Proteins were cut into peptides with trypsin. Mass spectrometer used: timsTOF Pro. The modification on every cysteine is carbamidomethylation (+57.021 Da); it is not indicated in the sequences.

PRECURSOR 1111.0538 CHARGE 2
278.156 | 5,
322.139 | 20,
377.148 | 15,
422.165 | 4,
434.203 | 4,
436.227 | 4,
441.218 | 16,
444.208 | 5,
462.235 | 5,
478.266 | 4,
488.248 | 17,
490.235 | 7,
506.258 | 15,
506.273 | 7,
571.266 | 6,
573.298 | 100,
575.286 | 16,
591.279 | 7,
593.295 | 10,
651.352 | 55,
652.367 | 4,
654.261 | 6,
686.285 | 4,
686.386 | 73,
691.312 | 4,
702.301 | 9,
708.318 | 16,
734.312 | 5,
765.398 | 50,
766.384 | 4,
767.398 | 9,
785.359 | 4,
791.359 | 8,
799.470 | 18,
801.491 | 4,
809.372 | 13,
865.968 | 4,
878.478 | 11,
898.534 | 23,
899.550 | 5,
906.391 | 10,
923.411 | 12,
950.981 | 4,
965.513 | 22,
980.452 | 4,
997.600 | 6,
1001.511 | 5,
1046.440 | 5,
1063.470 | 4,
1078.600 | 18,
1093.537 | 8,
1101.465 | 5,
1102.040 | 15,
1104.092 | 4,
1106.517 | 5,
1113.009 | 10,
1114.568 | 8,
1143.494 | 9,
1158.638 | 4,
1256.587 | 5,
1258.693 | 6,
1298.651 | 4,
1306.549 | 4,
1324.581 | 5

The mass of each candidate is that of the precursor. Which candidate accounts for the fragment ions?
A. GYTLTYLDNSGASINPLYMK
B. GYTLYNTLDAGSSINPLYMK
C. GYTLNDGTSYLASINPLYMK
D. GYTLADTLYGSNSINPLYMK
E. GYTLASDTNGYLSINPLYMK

The peptide is GYTLASDTNGYLSINPLYMK (E). Count of matched b and y ions: 8 for A, 8 for B, 8 for C, 9 for D and 15 for E.

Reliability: 0.99
Fragment assignments:
  278.156 y2
  322.139 b3
  441.218 y3
  478.266 a5
  488.248 b5-H2O
  506.258 b5
  575.286 b6-H2O
  593.295 b6
  651.352 y5
  708.318 b7
  765.398 y6
  791.359 b8-H2O
  809.372 b8
  878.478 y7
  906.391 b9-NH3
  923.411 b9
  965.513 y8
  1078.600 y9
  1102.040 precursor-H2O²⁺
  1143.494 b11
  1256.587 b12
Probably mixed in: DFNLTENQTCVVILPDSVR/2 at m/z 1110.55, with b3 377.148, y5 573.298, b5 591.279, y6 686.386, y7 799.470, y8 898.534, y9 997.600, b9 1063.470